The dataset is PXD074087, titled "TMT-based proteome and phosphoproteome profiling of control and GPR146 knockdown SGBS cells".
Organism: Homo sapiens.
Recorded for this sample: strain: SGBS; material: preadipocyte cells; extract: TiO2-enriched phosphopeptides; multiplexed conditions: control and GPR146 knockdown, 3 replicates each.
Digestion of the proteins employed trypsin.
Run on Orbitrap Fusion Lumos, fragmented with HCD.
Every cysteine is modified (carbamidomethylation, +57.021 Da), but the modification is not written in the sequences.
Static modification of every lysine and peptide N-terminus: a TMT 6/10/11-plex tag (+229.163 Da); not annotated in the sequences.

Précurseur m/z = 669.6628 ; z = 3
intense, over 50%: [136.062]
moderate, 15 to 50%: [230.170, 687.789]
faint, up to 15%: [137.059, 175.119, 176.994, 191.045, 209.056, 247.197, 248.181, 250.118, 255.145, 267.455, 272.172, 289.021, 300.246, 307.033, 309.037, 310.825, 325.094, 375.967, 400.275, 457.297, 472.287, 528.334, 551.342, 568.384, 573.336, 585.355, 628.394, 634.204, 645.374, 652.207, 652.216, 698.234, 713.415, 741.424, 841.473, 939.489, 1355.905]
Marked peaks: y1 +R = 175.119, y2 +P = 272.172, y4 +SL = 472.287, y5 +T = 573.336, y7 +PA = 741.424, b2 +GL = 400.275, b3 +G = 457.297, b4 +A = 528.334, b5 +G = 585.355, b7 +AG = 713.415, b9 +AG = 841.473, y2-NH3 = 255.145, y9-H3PO4 = 939.489, tag ion = 230.170
Proposed sequence: GLGAGAGAGEES[+79.9663]PATSLPR (confidence 99%)
Precursor mass error: -0.4 ppm
Share of listed intensity explained: 30%
From protein: Membrane-associated progesterone receptor component 2 (PGRMC2, O15173)
Taxon: Homo sapiens
Observed mass: 2005.967 Da